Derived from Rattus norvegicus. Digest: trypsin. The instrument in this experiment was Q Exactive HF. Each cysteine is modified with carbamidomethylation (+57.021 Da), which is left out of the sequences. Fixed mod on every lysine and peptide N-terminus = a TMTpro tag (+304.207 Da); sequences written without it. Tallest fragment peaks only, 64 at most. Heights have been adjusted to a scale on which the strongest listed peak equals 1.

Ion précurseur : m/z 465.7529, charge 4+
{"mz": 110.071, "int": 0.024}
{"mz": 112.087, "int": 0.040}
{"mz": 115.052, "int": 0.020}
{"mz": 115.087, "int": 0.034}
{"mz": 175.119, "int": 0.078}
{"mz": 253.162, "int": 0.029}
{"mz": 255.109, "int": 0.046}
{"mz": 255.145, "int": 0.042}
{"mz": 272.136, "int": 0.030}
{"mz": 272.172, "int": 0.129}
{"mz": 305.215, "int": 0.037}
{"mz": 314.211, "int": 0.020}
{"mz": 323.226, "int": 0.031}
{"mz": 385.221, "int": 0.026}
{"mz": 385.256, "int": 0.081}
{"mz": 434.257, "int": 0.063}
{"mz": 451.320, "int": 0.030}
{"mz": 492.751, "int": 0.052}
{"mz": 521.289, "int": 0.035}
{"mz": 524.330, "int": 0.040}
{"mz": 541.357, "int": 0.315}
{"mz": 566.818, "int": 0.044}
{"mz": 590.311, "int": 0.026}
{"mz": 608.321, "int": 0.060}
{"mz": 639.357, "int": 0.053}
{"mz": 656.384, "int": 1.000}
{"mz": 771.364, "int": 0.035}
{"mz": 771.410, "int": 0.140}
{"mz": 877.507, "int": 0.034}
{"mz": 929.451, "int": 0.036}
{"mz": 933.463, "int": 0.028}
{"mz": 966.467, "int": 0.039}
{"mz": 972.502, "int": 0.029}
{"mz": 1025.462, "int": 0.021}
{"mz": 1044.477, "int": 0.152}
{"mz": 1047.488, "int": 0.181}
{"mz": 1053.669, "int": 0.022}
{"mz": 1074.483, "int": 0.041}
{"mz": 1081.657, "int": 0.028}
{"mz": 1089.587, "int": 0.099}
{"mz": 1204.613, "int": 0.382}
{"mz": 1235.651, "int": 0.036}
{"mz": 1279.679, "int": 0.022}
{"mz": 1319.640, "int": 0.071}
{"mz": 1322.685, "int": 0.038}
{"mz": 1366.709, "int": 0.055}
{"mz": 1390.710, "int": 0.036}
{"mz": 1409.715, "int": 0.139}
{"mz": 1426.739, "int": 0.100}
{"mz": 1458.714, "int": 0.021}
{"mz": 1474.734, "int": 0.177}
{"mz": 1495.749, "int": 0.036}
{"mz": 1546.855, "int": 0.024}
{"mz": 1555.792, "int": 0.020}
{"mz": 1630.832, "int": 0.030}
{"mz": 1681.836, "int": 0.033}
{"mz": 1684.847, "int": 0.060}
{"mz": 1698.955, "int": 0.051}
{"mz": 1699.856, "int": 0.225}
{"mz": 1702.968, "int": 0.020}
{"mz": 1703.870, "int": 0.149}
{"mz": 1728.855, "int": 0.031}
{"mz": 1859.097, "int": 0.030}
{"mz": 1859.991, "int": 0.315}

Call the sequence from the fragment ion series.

The uncharged mass of the precursor at m/z 465.7529 (4+) is 1858.982 Da.

y ladder from the C-terminus, baseline water + proton = 19.018:
y1 175.119: +156.101 = R
y2 272.172: +97.053 = P
y3 385.256: +113.084 = L/I
y4 541.357: +156.101 = R
y5 656.384: +115.027 = D
y6 771.410: +115.026 = D
y(n) 1426.739: +655.329 = residues not identified by this step
Step from the last y ion to MH+: 433.25 = E with the terminal +304.21

b series | from N-terminus | start H+ (1.007):
b1 434.257: +433.250 = E with the terminal +304.21
b2 521.289: +87.032 = S
b3 608.321: +87.032 = S
b5 877.507: +269.186 = a gap that may be L/I + R (this step gives no order)
b7 1089.587: +212.080 = a gap that may be D + P (this step gives no order)
b8 1204.613: +115.026 = D
b9 1319.640: +115.027 = D

Together the steps give ESS(269.186 Da)(212.080 Da)DDRLPR, with each open stretch written as its mass. Any L could be I.

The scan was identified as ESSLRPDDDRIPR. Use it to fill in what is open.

- LR: calculated 269.185, observed 269.186
- PD: calculated 212.080, observed 212.080
The whole peptide comes to 1858.982 Da, against 1858.982 measured.

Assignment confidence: high, 99%
What each peak is:
| m/z | ion |
|---|---|
| 112.087 | imm(R-NH3) |
| 175.119 | y1 |
| 255.145 | y2-NH3 |
| 272.136 | internal DR |
| 272.172 | y2 |
| 305.215 | whole tag |
| 385.221 | internal DRI |
| 385.256 | y3 |
| 434.257 | b1 |
| 521.289 | b2 |
| 524.330 | y4-NH3 |
| 541.357 | y4 |
| 590.311 | b3-H2O |
| 608.321 | b3 |
| 639.357 | y5-NH3 |
| 656.384 | y5 |
| 771.410 | y6 |
| 877.507 | b5 |
| 966.467 | y8-NH3 |
| 1089.587 | b7 |
| 1204.613 | b8 |
| 1235.651 | y10-NH3 |
| 1319.640 | b9 |
| 1322.685 | y11-NH3 |
| 1409.715 | y12-NH3 |
| 1426.739 | y12 |
| 1458.714 | b10-NH3 |
| 1859.991 | p |